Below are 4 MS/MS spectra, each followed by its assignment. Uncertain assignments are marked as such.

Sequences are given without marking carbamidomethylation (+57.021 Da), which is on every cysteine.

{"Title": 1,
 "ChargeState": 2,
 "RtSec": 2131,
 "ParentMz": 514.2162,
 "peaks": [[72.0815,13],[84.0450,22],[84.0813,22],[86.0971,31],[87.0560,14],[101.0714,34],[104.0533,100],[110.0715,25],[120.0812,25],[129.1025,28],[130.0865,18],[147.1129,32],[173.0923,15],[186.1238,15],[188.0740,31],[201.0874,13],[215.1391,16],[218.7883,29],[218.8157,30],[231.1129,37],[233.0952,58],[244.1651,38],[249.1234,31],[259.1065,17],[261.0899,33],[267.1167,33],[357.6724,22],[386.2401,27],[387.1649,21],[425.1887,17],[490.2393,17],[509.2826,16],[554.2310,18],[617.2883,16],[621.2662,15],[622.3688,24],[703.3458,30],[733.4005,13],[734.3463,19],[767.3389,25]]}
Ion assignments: immonium V = 72.08, immonium E-H2O = 84.05, immonium K-NH3 = 84.08, immonium N = 87.06, immonium M = 104.05, y1-H2O = 129.10, y1-NH3 = 130.09, y1 = 147.11, a2 = 233.10, b2 = 261.09, y3 = 425.19, y4 = 554.23, y6-CH4SO = 703.35, y6 = 767.34
Top hit: MENVEMM(ox)K
ID confidence: 0.55
Close rivals: MENVEM(ox)MK, probability 0.40

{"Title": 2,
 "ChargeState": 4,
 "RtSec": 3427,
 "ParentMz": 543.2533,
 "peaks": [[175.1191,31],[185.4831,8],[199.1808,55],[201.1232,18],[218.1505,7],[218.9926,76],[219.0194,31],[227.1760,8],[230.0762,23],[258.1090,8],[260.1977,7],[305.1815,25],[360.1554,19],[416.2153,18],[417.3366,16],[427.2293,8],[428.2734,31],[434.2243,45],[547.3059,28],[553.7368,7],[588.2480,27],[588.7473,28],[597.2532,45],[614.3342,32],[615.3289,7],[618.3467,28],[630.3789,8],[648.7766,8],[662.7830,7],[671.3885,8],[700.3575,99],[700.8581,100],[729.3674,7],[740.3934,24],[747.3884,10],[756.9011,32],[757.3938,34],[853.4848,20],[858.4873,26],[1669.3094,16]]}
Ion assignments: y2-NH3 = 201.12, y2 = 218.15, b2 = 230.08, y3 = 305.18, y4-H2O = 416.22, y4 = 434.22, y5 = 547.31, b9++ = 553.74, b10-H2O++ = 588.25, b10-H2O++ M+1 = 588.75, b10++ = 597.25, y6 = 618.35, y7 = 747.39
Top hit: DNVTWHHSESMVEAIESAK
ID confidence: 0.99
Modified residues: none
Chemical formula: C92H140N26O33S
Explained intensity: 30%
Bonds covered: 9 of 18

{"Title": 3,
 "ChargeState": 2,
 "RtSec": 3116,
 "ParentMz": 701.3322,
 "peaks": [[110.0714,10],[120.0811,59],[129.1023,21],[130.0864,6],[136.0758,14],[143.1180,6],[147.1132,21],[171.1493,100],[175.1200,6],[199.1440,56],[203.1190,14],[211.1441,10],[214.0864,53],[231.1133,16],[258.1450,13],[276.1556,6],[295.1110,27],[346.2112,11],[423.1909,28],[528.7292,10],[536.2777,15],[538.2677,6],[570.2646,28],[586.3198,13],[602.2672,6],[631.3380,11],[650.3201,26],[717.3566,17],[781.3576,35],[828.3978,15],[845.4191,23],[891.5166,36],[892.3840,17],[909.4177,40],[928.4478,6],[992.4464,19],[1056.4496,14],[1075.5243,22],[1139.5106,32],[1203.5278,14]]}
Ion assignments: immonium F = 120.08, y1-H2O = 129.10, y1-NH3 = 130.09, y1 = 147.11, a2 = 171.15, b2 = 199.14, y2-H2O = 258.15, y2 = 276.16, internal-FM(ox) = 295.11, b3 = 346.21, y3 = 423.19, y8++ = 528.73, y4 = 536.28, y9-CH4SO++ = 570.26, y5-CH4SO = 586.32, y9++ = 602.27, y5 = 650.32, y6-CH4SO = 717.36, y6 = 781.36, y7-CH4SO = 845.42, y7-NH3 = 892.38, y7 = 909.42, y8 = 1056.45, y9 = 1203.53
Top hit: VVFM(ox)QMNLM(ox)EK
ID confidence: 0.99
Modified residues: oxidation on M4 and oxidation on M9
Chemical formula: C60H100N14O18S3
Explained intensity: 69%
Bonds covered: 9 of 10

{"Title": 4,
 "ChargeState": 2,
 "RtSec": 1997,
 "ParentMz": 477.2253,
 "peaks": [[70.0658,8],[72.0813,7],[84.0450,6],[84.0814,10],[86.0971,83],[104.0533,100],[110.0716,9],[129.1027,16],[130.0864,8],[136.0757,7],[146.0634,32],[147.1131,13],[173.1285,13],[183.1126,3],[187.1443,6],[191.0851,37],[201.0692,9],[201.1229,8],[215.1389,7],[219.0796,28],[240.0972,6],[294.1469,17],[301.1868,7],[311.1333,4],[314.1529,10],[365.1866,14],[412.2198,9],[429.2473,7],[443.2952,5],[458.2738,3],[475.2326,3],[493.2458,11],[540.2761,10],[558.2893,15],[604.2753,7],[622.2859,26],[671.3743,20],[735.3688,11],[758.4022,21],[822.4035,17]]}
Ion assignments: immonium E-H2O = 84.05, immonium K-NH3 = 84.08, immonium L/I = 86.10, immonium M = 104.05, y1-H2O = 129.10, y1-NH3 = 130.09, y1 = 147.11, internal-SI-CO = 173.13, internal-SI-H2O = 183.11, a2 = 191.09, b2-H2O = 201.07, internal-SI = 201.12, b2 = 219.08, y2 = 294.15, y3-CH4SO = 301.19, b3-H2O = 314.15, y3 = 365.19, y4-CH4SO = 429.25, y4-H2O = 475.23, y4 = 493.25, y5-CH4SO = 558.29, y5-H2O = 604.28, y5 = 622.29, y6-CH4SO = 671.37, y6 = 735.37, y7-CH4SO = 758.40, y7 = 822.40
Top hit: MSIEQAM(ox)K
ID confidence: 0.99
Modified residues: oxidation on M7
Chemical formula: C38H68N10O14S2
Explained intensity: 82%
Bonds covered: 7 of 7

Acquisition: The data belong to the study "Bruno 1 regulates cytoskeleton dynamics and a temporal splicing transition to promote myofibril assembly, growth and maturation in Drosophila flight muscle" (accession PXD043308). The sample under study is from Drosophila melanogaster. Recorded for this sample: material: flight muscle. The digesting enzyme was trypsin. Spectra from Q Exactive HF, fragmentation method HCD.